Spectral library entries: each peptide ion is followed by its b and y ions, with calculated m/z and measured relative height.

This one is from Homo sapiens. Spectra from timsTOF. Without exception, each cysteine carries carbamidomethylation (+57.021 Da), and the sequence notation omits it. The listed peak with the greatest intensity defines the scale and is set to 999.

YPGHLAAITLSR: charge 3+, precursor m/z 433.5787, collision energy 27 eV
295.187	468	y5++
375.235	777	y3+
455.204	365	b4+
476.283	840	y4+
491.296	721	y9++
519.806	658	y10++
568.288	309	b5+
568.333	999	y11++
589.367	824	y5+
639.325	380	b6+
660.404	761	y6+
710.362	159	b7+
731.441	285	y7+
844.525	602	y8+
924.494	222	b9+

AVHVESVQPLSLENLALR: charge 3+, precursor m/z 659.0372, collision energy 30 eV
308.172	163	b3+
359.240	482	y3+
407.240	510	b4+
425.725	449	b8++
474.251	619	b9++
530.793	571	b10++
536.283	224	b5+
563.335	449	y10++
574.309	795	b11++
586.367	503	y5+
623.315	584	b6+
627.364	517	y11++
715.410	143	y6+
722.383	714	b7+
828.494	462	y7+
850.442	822	b8+
915.526	999	y8+
1060.579	285	b10+
1125.663	360	y10+
1147.611	401	b11+

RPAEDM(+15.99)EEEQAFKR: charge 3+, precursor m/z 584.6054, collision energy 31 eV
175.119	178	y1+
254.161	390	b2+
303.214	195	y2+
325.193	386	y5++
325.198	271	b3+
358.655	699	b6++
389.714	310	y6++
423.177	400	b7++
450.282	372	y3+
454.235	303	y7++
454.241	550	b4+
487.698	77	b8++
521.319	999	y4+
552.219	815	b9++
569.268	794	b5+
592.274	90	y9++
616.248	351	b10++
649.378	783	y5+
649.788	327	y10++
651.767	171	b11++
716.303	355	b6+
778.421	776	y6+
798.354	185	y13++
845.346	460	b7+
907.463	271	y7+
974.388	157	b8+
1036.506	181	y8+
1103.431	209	b9+
1298.568	198	y10+
1302.527	279	b11+

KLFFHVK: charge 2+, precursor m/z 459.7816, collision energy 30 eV
383.240	772	y3+
530.309	666	y4+
536.323	496	b4+
673.382	553	b5+
677.377	999	y5+
772.450	276	b6+
790.461	843	y6+

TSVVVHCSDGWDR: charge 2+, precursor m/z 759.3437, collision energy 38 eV
288.155	629	b3+
290.146	999	y2+
387.224	496	b4+
486.292	889	b5+
533.247	732	y4+
623.351	385	b6+
735.306	275	y6+
870.414	307	b8+
895.336	220	y7+
1032.395	590	y8+
1131.464	307	y9+
1228.542	102	b11+
1230.532	362	y10+
1343.568	409	b12+

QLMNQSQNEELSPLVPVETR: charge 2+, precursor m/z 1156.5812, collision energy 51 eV
405.209	286	y3+
601.330	999	y5+
700.399	839	y6+
702.324	531	b6+
910.536	370	y8+
944.425	608	b8+
997.568	405	y9+
1239.694	265	y11+
1368.737	154	y12+